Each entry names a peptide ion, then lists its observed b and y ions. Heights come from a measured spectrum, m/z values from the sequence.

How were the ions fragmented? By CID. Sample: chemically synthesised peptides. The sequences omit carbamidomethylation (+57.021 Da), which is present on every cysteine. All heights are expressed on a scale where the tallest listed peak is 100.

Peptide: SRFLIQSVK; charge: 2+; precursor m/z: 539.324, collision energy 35
931.5359|100 <b8>
832.4676|65 <b7>
745.4355|58 <b6>
617.3770|53 <b5>
834.5084|33 <y7>
333.2133|24 <y3>
504.2929|21 <b4>
574.3559|16 <y5>
461.2718|15 <y4>
246.1812|12 <y2>
416.7374|12 <b7 2+>
687.4399|12 <y6>
244.1404|9 <b2>
391.2088|4 <b3>
373.2214|3 <b6 2+>
495.8084|3 <y8 2+>
252.6501|2 <b4 2+>
344.2236|2 <y6 2+>
309.1921|1 <b5 2+>
466.2716|1 <b8 2+>

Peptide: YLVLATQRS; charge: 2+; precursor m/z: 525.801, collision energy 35
473.2794|100 <b8 2+>
675.3784|49 <y6>
774.4468|47 <y7>
562.2944|40 <y5>
277.1547|33 <b2>
491.2572|29 <y4>
376.2231|27 <b3>
489.3072|20 <b4>
560.3442|16 <b5>
390.2096|10 <y3>
444.2691|6 <y8 2+>
661.3920|5 <b6>
262.1510|4 <y2>
387.7271|4 <y7 2+>
789.4505|2 <b7>
945.5516|2 <b8>

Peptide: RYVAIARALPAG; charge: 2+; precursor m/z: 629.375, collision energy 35
1101.6415|100 <y11>
415.7534|73 <b7 2+>
507.8140|61 <b9 2+>
938.5782|61 <y10>
244.1292|49 <y3>
839.5098|36 <y9>
451.2720|34 <b8 2+>
591.8589|33 <b11 2+>
603.3613|32 <b5>
674.3984|19 <b6>
655.3886|16 <y7>
768.4727|16 <y8>
490.2773|13 <b4>
584.3515|13 <y6>
556.3404|12 <b10 2+>
551.3244|9 <y11 2+>
1111.6735|8 <b10>
357.2133|7 <y4>
320.1717|6 <b2>
830.4995|6 <b7>
292.6794|5 <y6 2+>
419.2401|5 <b3>
1014.6207|4 <b9>
337.7029|2 <b6 2+>
420.2585|2 <y9 2+>
469.7927|2 <y10 2+>
328.1979|1 <y7 2+>
428.2504|1 <y5>
901.5366|1 <b8>

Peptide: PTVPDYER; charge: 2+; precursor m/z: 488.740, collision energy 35
679.3046|100 <y5>
778.3730|21 <y6>
199.1077|9 <b2>
298.1761|9 <b3>
467.2249|8 <y3>
389.6901|7 <y6 2+>
879.4207|5 <y7>
510.2558|4 <b5>
340.1559|1 <y5 2+>
582.2518|1 <y4>

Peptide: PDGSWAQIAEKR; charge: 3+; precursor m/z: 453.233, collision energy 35
630.8202|100 <y11 2+>
573.3067|93 <y10 2+>
503.2936|45 <y4>
501.2800|32 <y8 2+>
616.3777|23 <y5>
303.2139|14 <y2>
432.2565|14 <y3>
742.3155|14 <b7>
614.2569|11 <b6>
213.0870|9 <b2>
855.3995|9 <b8>
175.1190|7 <y1>
308.6925|7 <y5 2+>
408.2403|7 <y7 2+>
543.2198|7 <b5>
544.7960|7 <y9 2+>
744.4363|7 <y6>
252.1505|5 <y4 2+>
372.7218|5 <y6 2+>
152.1106|2 <y2 2+>
357.1405|2 <b4>

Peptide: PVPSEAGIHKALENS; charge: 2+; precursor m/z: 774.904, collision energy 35
676.8439|100 <y13 2+>
722.3832|17 <b14 2+>
798.4105|12 <y7>
1352.6804|12 <y13>
661.3515|7 <y6>
665.3617|7 <b13 2+>
1039.5531|7 <y10>
968.5160|6 <y9>
888.4574|5 <b9>
726.3781|4 <y14 2+>
1016.5524|4 <b10>
1200.6736|4 <b12>
751.3985|3 <b8>
581.2930|2 <b6>
628.3175|2 <y12 2+>
911.4945|2 <y8>
1087.5895|2 <b11>
349.1354|1 <y3>
462.2195|1 <y4>
510.2558|1 <b5>
533.2566|1 <y5>
584.8015|1 <y11 2+>
600.8404|1 <b12 2+>
638.3144|1 <b7>
1168.5957|1 <y11>

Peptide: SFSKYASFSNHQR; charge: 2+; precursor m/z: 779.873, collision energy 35
771.3672|100 <b7>
1109.5123|52 <y9>
946.4490|50 <y8>
875.4119|41 <y7>
736.3575|33 <y12 2+>
662.8233|26 <y11 2+>
641.3114|23 <y5>
684.3351|17 <b6>
613.2980|15 <b5>
554.2794|11 <y4>
788.3798|11 <y6>
619.3073|8 <y10 2+>
303.1775|6 <y2>
440.2365|6 <y3>
1384.6281|6 <b12>
450.2347|5 <b4>
692.8177|5 <b12 2+>
555.2598|4 <y9 2+>
1119.5105|4 <b10>
1256.5695|4 <b11>
322.1397|3 <b3>
918.4356|3 <b8>
1005.4677|3 <b9>
1237.6073|3 <y10>
386.1872|2 <b7 2+>
394.6935|2 <y6 2+>
438.2096|2 <y7 2+>
503.2375|2 <b9 2+>
1324.6393|2 <y11>
342.6712|1 <b6 2+>
560.2589|1 <b10 2+>